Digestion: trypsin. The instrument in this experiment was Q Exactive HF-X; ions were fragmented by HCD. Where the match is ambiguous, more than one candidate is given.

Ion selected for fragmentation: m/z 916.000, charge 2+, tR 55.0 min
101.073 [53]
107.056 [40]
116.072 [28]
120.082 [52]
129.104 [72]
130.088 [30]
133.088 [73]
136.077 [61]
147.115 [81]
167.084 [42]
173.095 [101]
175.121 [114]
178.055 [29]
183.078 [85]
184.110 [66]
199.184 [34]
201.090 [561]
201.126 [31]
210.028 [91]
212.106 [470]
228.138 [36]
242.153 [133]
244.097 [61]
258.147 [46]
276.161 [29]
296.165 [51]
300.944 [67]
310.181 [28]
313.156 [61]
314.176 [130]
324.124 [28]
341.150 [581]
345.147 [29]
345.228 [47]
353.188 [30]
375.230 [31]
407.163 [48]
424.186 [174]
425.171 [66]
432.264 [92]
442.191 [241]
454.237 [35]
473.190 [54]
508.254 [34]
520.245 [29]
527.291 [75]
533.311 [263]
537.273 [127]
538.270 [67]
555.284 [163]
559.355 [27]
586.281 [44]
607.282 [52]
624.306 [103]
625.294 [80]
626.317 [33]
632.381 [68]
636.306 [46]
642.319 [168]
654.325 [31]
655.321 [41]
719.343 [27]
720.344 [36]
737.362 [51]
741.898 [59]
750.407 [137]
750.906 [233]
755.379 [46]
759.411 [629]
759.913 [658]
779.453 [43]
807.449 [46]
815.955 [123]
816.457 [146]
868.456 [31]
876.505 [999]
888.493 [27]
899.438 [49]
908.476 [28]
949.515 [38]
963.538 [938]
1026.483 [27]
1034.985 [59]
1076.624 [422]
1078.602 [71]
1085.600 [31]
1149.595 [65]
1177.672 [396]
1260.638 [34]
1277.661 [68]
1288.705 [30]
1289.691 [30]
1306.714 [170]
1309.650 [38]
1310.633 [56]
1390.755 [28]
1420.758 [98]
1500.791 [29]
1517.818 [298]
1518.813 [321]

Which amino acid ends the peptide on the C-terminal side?
Arginine (R).

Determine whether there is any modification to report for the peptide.
No, there is none to report.

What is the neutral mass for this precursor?
A neutral mass of 1829.985 Da follows from (m/z − 1.00728) × 2.

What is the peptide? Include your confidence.
EALPNETLSPFVTSGIR [90%]

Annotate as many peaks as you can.
120.08 -> imm F; 173.10 -> a2; 175.12 -> y1; 183.08 -> b2-H2O; 184.11 -> PN-CO internal; 201.09 -> b2; 201.13 -> LS internal; 212.11 -> PN internal; 244.10 -> NE internal; 258.15 -> SGI internal; 296.17 -> b3-H2O; 314.18 -> b3; 341.15 -> PNE internal; 345.15 -> NET internal; 345.23 -> y3; 432.26 -> y4; 454.24 -> LPNE internal; 533.31 -> y5; 555.28 -> PNETL internal; 632.38 -> y6; 636.31 -> b6-H2O; 642.32 -> PNETLS internal; 737.36 -> b7-H2O; 750.41 -> y14-H2O^2; 750.91 -> y14-H2O^2 isotope; 759.41 -> y14^2; 759.91 -> y14^2 isotope; 779.45 -> y7; 815.96 -> y15^2; 816.46 -> y15^2 isotope; 868.46 -> b8; 876.51 -> y8; 963.54 -> y9; 1076.62 -> y10; 1177.67 -> y11; 1288.71 -> y12-H2O; 1289.69 -> y12-NH3; 1306.71 -> y12; 1420.76 -> y13; 1500.79 -> y14-NH3; 1517.82 -> y14; 1518.81 -> y14 isotope

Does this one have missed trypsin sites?
Count: 0.